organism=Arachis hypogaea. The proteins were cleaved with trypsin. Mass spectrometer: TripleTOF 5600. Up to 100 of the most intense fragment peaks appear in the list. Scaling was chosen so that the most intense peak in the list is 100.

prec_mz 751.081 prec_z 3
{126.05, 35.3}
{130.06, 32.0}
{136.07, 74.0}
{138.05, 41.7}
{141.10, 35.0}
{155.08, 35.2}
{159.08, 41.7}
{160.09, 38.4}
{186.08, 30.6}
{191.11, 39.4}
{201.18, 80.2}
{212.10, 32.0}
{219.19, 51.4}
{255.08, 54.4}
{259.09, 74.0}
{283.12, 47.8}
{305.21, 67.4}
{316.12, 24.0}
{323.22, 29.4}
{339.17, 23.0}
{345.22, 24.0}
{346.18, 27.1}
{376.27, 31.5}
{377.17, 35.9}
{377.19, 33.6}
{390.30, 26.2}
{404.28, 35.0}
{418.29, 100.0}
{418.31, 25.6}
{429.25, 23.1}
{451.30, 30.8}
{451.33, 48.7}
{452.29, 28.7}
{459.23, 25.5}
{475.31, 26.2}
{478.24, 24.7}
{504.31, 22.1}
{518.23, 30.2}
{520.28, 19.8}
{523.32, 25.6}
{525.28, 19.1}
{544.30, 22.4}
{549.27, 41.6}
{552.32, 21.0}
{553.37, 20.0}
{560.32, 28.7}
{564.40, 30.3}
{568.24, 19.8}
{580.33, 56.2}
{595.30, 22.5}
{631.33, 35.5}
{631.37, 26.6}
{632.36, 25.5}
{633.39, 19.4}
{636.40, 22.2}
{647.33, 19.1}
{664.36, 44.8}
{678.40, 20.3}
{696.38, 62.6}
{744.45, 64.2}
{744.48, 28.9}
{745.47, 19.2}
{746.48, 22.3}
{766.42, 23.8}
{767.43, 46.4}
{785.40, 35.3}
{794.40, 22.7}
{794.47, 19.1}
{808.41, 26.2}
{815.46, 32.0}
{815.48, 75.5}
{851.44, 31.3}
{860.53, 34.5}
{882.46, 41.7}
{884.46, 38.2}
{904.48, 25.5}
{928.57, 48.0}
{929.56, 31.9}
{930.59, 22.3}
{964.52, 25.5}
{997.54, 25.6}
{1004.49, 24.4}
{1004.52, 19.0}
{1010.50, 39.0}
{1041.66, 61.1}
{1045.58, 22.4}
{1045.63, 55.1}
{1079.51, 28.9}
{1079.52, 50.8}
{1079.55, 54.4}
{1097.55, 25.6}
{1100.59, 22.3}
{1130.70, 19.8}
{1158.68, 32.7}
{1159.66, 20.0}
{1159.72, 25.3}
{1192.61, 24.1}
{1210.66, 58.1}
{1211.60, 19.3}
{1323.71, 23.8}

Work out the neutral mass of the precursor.
Subtract 1.00728 from the m/z and multiply the result by 3: 2250.221 Da.

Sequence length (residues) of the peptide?
Residues: 18.

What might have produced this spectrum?
1. [iTRAQ8plex]-LYDADQSLLLALANTGIR (0.99)

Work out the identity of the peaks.
y(3) 345.22, a(1) 390.30, b(1) 418.29, y(4)-NH3 429.25, a(2) 553.37, y(5) 560.32, y(6) 631.37, b(3) 696.38, y(7) 744.45, b(4) 767.43, y(8) 815.48, b(5) 882.46, y(9) 928.57, b(6) 1010.50, y(10) 1041.66, b(7)-H2O 1079.52, b(7) 1097.55, b(8)-H2O 1192.61, b(8) 1210.66, b(9) 1323.71

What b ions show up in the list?
b1, b3, b4, b5, b6, b7, b8 and b9.

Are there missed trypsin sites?
No missed sites.

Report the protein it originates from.
glucan endo-1,3-beta-D-glucosidase (Ahy_A03g010816, A0A445DNL0), residues 60 to 77; it is shared, with other genes numbering 1.

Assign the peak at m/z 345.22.
The peak at m/z 345.22 is assigned to y(3), which represents the last 3 residues (GIR), charge 1+.